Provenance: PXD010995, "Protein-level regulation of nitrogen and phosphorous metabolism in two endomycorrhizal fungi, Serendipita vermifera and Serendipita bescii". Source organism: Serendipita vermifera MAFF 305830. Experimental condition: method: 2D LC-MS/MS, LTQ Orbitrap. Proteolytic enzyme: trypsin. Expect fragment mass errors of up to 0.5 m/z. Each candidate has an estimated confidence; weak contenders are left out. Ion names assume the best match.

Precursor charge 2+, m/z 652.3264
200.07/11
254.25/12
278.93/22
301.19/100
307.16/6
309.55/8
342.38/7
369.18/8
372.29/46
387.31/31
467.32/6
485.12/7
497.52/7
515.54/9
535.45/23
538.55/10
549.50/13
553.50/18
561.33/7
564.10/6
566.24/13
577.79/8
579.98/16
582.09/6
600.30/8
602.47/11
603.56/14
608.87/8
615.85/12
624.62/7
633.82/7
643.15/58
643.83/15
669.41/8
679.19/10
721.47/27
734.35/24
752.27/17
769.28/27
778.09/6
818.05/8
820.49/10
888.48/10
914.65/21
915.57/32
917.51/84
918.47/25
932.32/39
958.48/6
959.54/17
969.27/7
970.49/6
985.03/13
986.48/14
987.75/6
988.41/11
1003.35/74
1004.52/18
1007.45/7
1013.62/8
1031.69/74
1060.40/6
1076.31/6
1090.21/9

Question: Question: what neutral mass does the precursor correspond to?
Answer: 1302.638 Da, found by subtracting 1.00728 from the m/z and multiplying the difference by 2.

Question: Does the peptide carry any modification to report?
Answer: No reportable modification.

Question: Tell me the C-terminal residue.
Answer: That is lysine (K).

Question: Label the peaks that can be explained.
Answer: 301.19 (y3); 917.51 (y8); 1031.69 (y9); 1003.35 (b9); 643.15 (precursor-H2O++); 372.29 (y4); 932.32 (b8); 387.31 (b4); 721.47 (y6); 769.28 (b7); 918.47 (y8 13C); 535.45 (y5); 1004.52 (b9 13C); 752.27 (b7-NH3); 986.48 (b9-NH3); 566.24 (b6-NH3); 820.49 (y7); 608.87 (y11++); 369.18 (b4-H2O); 467.32 (b5-NH3)

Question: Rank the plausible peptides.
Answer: SGQNPVWYAPGK 0.99

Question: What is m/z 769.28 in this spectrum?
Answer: Peak m/z 769.28 -> b7: the first 7 residues (SGQNPVW), charge 1+.

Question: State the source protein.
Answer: Glutamate dehydrogenase (M408DRAFT_17472, A0A0C2X6B6), residues 359 to 370.

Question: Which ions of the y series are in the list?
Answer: y3, y4, y5, y6, y7, y8, y9 and y11.